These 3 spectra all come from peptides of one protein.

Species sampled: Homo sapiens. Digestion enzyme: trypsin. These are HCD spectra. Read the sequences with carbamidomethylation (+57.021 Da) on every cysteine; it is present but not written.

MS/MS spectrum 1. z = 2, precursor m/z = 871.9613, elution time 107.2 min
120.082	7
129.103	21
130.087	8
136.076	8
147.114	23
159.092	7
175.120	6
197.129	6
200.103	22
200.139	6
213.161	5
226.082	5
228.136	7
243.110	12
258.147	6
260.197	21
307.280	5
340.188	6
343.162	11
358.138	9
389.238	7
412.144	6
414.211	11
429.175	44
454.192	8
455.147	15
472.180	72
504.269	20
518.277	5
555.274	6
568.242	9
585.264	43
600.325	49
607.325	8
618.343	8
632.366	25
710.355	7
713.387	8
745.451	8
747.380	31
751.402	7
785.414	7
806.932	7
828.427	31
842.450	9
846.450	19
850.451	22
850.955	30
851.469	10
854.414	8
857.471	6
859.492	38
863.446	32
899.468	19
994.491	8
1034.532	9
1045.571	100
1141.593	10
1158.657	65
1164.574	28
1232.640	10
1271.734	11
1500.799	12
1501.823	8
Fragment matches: 147.114 is y1, 260.197 is y2, 389.238 is y3, 504.269 is y4, 632.366 is y5, 745.451 is y6, 859.492 is y7, 1045.571 is y8, 1158.657 is y9, 1271.734 is y10, 1500.799 is y12, 243.110 is b2, 472.180 is b4, 585.264 is b5, 129.103 is y1-H2O, 130.087 is y1-NH3, 226.082 is b2-NH3, 455.147 is b4-NH3, 568.242 is b5-NH3, 863.446 is precursor-NH3(2+), 200.139 is int NI-CO, 228.136 is int NI, 343.162 is int NDL, 358.138 is int QND, 159.092 is immonium W
Peptide matches:
1. (+43.01)-AQNDLIWNIKDELK - very strong, 98%

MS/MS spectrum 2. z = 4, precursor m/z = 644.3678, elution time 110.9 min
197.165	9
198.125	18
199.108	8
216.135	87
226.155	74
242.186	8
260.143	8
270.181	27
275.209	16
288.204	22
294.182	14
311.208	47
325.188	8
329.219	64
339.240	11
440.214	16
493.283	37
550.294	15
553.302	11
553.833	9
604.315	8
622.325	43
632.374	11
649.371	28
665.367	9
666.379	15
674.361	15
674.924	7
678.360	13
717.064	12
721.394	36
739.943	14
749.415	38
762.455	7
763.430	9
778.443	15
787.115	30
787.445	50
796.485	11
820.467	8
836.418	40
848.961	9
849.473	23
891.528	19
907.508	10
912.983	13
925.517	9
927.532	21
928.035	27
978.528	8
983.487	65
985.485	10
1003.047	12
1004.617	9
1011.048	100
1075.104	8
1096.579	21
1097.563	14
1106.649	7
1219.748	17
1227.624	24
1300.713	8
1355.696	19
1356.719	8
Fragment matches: 275.209 is y2, 493.283 is y4, 622.325 is y5, 721.394 is y6, 836.418 is y7, 983.487 is y8, 1096.579 is y9, 1227.624 is y10, 1355.696 is y11, 678.360 is y11(2+), 848.961 is y14(2+), 912.983 is y15(2+), 1011.048 is y17(2+), 674.361 is y17(3+), 1075.104 is y18(2+), 717.064 is y18(3+), 749.415 is y19(3+), 787.115 is y20(3+), 216.135 is b2, 329.219 is b3, 1106.649 is b10, 553.833 is b10(2+), 1219.748 is b11, 739.943 is b13(2+), 796.485 is b14(2+), 927.532 is b16(2+), 604.315 is y5-H2O, 198.125 is b2-H2O, 199.108 is b2-NH3, 311.208 is b3-H2O, 226.155 is int PK, 242.186 is int KL, 260.143 is int KM, 325.188 is int PVQ, 339.240 is int KLP, 440.214 is int PVQD, 553.302 is int PVQDL, 665.367 is int PKPVQD, 666.379 is int PVQDLI, 787.445 is y20(3+) iso1, 928.035 is b16(2+) iso1
Peptide matches:
1. SKLPKPVQDLIKMIFDVESMKK - very strong, 99%

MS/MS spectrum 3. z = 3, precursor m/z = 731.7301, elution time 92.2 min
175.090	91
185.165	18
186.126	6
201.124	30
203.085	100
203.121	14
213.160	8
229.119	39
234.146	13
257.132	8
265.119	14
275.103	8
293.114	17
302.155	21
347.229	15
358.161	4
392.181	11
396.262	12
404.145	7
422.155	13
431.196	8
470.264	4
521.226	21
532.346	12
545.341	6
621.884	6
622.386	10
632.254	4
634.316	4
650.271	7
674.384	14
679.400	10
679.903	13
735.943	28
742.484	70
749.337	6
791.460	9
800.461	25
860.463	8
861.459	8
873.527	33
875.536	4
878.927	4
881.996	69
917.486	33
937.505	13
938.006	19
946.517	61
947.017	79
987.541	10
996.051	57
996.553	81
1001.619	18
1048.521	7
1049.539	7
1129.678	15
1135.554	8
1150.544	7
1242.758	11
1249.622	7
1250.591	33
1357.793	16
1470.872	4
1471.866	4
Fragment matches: 234.146 is y2, 347.229 is y3, 532.346 is y5, 742.484 is y7, 873.527 is y8, 1001.619 is y9, 1129.678 is y10, 1242.758 is y11, 621.884 is y11(2+), 1357.793 is y12, 679.400 is y12(2+), 1470.872 is y13, 735.943 is y13(2+), 800.461 is y14(2+), 881.996 is y15(2+), 946.517 is y16(2+), 996.051 is y17(2+), 203.085 is b2, 302.155 is b3, 431.196 is b4, 791.460 is y14-H2O(2+), 937.505 is y16-H2O(2+), 938.006 is y16-NH3(2+), 987.541 is y17-NH3(2+), 175.090 is a2, 186.126 is int GK, 201.124 is int LS, 229.119 is int VE, 265.119 is int EY-CO, 275.103 is int EY-H2O, 293.114 is int EY, 358.161 is int EID, 392.181 is int VEY, 396.262 is int PLGK, 404.145 is int EYE-H2O, 422.155 is int EYE, 470.264 is int IDLQ, 521.226 is int VEYE, 679.903 is y12(2+) iso1, 947.017 is y16(2+) iso1, 996.553 is y17(2+) iso1, 1471.866 is y13 iso1
Peptide matches:
1. AMVEYEIDLQKMPLGKLSK - very strong, 99%

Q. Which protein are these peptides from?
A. Poly [ADP-ribose] polymerase 1 (PARP1, P09874).

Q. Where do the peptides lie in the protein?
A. AQNDLIWNIKDELK (240-253), SKLPKPVQDLIKMIFDVESMKK (663-684), AMVEYEIDLQKMPLGKLSK (685-703).

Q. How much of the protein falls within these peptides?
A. Out of 1014 residues, 55; that is 5%.